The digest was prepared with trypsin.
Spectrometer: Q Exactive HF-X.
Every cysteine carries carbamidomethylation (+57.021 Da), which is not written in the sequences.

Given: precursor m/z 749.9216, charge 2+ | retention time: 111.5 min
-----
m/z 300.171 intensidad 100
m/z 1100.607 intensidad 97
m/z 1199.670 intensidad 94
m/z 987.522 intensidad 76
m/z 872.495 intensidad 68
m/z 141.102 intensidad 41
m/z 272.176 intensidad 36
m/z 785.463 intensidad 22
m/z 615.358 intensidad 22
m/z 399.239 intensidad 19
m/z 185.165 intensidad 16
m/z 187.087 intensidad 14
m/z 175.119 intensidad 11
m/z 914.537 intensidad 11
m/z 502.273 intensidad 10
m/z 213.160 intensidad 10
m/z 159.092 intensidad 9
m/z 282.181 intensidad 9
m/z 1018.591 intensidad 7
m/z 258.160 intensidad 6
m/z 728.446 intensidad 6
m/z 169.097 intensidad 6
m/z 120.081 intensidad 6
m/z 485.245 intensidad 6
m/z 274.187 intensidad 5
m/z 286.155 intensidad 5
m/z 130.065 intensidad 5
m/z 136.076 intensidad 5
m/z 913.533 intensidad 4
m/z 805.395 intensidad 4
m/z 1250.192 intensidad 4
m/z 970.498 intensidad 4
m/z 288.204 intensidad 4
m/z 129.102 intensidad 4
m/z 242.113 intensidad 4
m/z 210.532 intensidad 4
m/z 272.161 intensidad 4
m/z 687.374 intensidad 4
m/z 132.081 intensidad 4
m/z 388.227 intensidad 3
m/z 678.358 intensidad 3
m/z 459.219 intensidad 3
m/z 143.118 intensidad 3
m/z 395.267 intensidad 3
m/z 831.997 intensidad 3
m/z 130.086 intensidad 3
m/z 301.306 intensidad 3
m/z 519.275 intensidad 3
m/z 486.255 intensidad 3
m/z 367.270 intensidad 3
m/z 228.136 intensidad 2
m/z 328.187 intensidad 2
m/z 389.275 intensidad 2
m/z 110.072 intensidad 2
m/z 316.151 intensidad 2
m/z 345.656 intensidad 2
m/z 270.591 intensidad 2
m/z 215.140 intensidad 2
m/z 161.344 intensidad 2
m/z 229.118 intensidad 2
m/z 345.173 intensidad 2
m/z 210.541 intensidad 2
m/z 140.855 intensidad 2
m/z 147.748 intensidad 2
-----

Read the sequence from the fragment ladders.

Precursor: m/z 749.9216; charge: 2+; neutral mass: 1497.829 Da.

y ladder, read from the C-terminal end, beginning with water plus a proton (19.018):
y1 175.119: +156.101 = R
y2 274.187: +99.068 = V
y3 388.227: +114.040 = N
y4 502.273: +114.046 = N
y5 615.358: +113.085 = L/I
y6 728.446: +113.088 = L/I
y7 785.463: +57.017 = G
y8 872.495: +87.032 = S
y9 987.522: +115.027 = D
y10 1100.607: +113.085 = L/I
y11 1199.670: +99.063 = V
What is left from the last y ion to MH+: 299.17 = possibly L/I + W

b series, read from the N-terminus, starting from a proton (1.007):
b2 300.171: +299.164 = possibly L/I + W
b3 399.239: +99.068 = V

Reading, N- to C-terminus: (299.164 Da)VLDSGLLNNVR (unresolved stretches are given as masses). Any L could be I.

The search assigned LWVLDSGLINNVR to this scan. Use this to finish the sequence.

LW accounts for the 299.164 gap (calc. 299.163).
The peptide's calculated mass is 1497.830 Da.

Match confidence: 0.99
Assigned peaks:
* 159.092 = imm(W)
* 175.119 = y1
* 185.165 = internal VL-CO
* 213.160 = internal VL
* 228.136 = internal IN
* 229.118 = internal LD
* 258.160 = internal WV-CO
* 272.176 = a2
* 274.187 = y2
* 286.155 = internal WV
* 300.171 = b2
* 316.151 = internal LDS
* 328.187 = internal VLD
* 388.227 = y3
* 399.239 = b3
* 485.245 = y4-NH3
* 502.273 = y4
* 615.358 = y5
* 728.446 = y6
* 785.463 = y7
* 872.495 = y8
* 970.498 = y9-NH3
* 987.522 = y9
* 1100.607 = y10
* 1199.670 = y11